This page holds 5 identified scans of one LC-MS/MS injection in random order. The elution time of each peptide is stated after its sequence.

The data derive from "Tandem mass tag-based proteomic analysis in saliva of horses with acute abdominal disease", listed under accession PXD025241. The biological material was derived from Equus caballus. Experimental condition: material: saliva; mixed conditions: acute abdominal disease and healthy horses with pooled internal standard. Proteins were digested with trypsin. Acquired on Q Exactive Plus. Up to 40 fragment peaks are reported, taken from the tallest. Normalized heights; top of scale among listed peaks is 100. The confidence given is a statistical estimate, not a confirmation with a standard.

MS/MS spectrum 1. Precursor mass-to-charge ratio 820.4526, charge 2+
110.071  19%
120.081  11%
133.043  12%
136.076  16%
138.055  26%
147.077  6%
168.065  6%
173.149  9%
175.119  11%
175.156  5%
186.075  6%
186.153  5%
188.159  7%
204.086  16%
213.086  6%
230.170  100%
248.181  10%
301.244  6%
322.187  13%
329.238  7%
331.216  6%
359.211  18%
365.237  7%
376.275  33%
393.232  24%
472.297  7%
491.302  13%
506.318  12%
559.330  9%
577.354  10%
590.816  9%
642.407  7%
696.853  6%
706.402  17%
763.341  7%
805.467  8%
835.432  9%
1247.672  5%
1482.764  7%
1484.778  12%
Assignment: [TMT6plex]-YLAEVATGDN[Deamidated]K[TMT6plex]
Confidence: 99%
Alternative assignments: n/a
Interpreted peaks: {"Imm-Y": 136.076, "intact tag": 230.170, "a1": 365.237, "y1": 376.275, "b1": 393.232, "y2": 491.302, "b2": 506.318, "b3": 577.354, "b4": 706.402, "b5": 805.467, "y6": 835.432, "y10": 1247.672}
Elution time: 76.5 minutes

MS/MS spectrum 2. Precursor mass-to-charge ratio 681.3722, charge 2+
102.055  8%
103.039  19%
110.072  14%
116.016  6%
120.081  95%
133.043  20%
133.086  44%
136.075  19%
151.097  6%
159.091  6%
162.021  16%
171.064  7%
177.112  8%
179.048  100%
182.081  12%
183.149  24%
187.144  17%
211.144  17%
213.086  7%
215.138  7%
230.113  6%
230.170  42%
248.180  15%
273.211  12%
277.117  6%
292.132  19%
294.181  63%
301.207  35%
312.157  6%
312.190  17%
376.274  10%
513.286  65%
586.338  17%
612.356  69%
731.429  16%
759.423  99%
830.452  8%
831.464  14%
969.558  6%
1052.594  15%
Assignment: [TMT6plex]-APDVFPLTIC[Carbamidomethyl]
Confidence: 99%
Alternative assignments: n/a
Interpreted peaks: {"Imm-F": 120.081, "Imm-C(cam)": 133.043, "y1": 179.048, "internal PL-CO": 183.149, "internal LT-CO": 187.144, "internal PL": 211.144, "internal PD": 213.086, "internal LT": 215.138, "intact tag": 230.170, "a1": 273.211, "y2": 292.132, "internal PLT-H2O": 294.181, "b1": 301.207, "internal PDV": 312.157, "internal PLT": 312.190, "b3": 513.286, "b4": 612.356, "a5": 731.429, "b5": 759.423, "b7": 969.558, "b8-H2O": 1052.594}
Elution time: 108.0 minutes

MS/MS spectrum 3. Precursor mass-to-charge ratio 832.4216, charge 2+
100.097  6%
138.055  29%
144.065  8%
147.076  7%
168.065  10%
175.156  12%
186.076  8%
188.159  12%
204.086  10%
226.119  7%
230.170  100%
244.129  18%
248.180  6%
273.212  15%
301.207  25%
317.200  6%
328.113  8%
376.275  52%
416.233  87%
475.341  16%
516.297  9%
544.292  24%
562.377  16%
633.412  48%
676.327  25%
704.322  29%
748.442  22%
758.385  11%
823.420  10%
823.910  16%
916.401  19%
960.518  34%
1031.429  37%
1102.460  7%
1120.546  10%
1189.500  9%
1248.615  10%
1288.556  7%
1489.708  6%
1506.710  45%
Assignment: [TMT6plex]-ADQC[Carbamidomethyl]PDDASVK[TMT6plex]
Confidence: 99%
Alternative assignments: n/a
Interpreted peaks: {"intact tag": 230.170, "a1": 273.212, "b1": 301.207, "internal PDD": 328.113, "y1": 376.275, "b2": 416.233, "y2": 475.341, "a3": 516.297, "b3": 544.292, "y3": 562.377, "y4": 633.412, "a4": 676.327, "b4": 704.322, "y5": 748.442, "parent-H2O++": 823.420, "parent-NH3++": 823.910, "b6": 916.401, "y7": 960.518, "b7": 1031.429, "b8": 1102.460, "y8": 1120.546, "b9": 1189.500, "y9": 1248.615, "b10": 1288.556}
Elution time: 52.8 minutes

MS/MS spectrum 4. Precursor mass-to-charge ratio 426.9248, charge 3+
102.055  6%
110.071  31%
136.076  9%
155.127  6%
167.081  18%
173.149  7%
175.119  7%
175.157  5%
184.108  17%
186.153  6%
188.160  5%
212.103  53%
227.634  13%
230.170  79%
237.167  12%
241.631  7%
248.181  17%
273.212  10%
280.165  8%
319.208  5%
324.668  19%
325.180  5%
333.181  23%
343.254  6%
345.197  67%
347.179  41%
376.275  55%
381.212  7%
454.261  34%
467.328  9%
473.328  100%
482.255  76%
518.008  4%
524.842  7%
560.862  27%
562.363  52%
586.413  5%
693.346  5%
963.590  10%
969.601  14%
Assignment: [TMT6plex]-DHPNLPK[TMT6plex]
Confidence: 95%
Alternative assignments: n/a
Interpreted peaks: {"Imm-H": 110.071, "internal PN-CO": 184.108, "internal PN": 212.103, "intact tag": 230.170, "y2++": 237.167, "b2++": 241.631, "b1": 345.197, "b4++": 347.179, "y1": 376.275, "a2": 454.261, "y2": 473.328, "b2": 482.255, "y3": 586.413, "b4": 693.346}
Elution time: 53.8 minutes

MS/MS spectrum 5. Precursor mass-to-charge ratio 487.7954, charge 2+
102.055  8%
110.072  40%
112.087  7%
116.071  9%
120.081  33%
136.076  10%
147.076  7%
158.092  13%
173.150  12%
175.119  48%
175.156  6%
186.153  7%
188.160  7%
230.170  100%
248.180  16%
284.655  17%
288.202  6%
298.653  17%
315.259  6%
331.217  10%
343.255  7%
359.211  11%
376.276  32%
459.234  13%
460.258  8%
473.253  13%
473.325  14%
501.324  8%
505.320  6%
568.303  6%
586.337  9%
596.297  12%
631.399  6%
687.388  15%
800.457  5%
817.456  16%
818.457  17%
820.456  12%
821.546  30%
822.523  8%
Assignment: [TMT6plex]-ESGLALR
Confidence: 90%
Alternative assignments: n/a
Interpreted peaks: {"Imm-E": 102.055, "Imm-R-NH3": 112.087, "y1-NH3": 158.092, "y1": 175.119, "intact tag": 230.170, "y2": 288.202, "a1": 331.217, "b1": 359.211, "b5": 687.388}
Elution time: 58.9 minutes